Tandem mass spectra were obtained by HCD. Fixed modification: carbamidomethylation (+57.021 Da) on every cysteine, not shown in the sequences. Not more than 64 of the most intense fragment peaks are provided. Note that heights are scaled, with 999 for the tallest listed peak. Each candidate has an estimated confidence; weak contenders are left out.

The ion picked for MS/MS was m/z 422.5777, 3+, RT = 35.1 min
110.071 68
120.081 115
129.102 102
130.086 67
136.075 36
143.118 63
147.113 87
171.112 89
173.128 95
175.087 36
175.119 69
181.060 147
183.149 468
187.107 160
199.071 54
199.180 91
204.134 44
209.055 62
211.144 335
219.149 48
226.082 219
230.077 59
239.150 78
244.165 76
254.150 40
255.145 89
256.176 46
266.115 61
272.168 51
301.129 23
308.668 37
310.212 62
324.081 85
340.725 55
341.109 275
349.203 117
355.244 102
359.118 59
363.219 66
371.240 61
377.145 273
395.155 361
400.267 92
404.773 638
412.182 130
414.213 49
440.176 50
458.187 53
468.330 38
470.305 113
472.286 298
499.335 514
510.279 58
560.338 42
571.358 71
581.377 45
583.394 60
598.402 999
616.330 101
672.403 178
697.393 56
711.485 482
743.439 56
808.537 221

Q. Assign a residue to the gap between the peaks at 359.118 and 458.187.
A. Peak-to-peak difference 99.069; matches valine (V), residue mass 99.068.

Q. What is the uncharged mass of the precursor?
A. 1264.711 Da, from (m/z − 1.00728) × 3.

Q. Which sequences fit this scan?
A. {"ENDVPLVVRPK": 0.99}

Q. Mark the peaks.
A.
ion	m/z
y5	598.402
y7^2	404.773
y4	499.335
y6	711.485
internal-PL-CO	183.149
internal-PL	211.144
b3-H2O	341.109
y7	808.537
b2-H2O	226.082
y1-H2O	129.102
internal-VVR	355.244
y3	400.267
y1	147.113
y2	244.165
y1-NH3	130.086
internal-VPL	310.212
b3	359.118
internal-ND	230.077
b4	458.187
b4-H2O	440.176
internal-VR	256.176
y5-NH3	581.377
internal-LVVR	468.330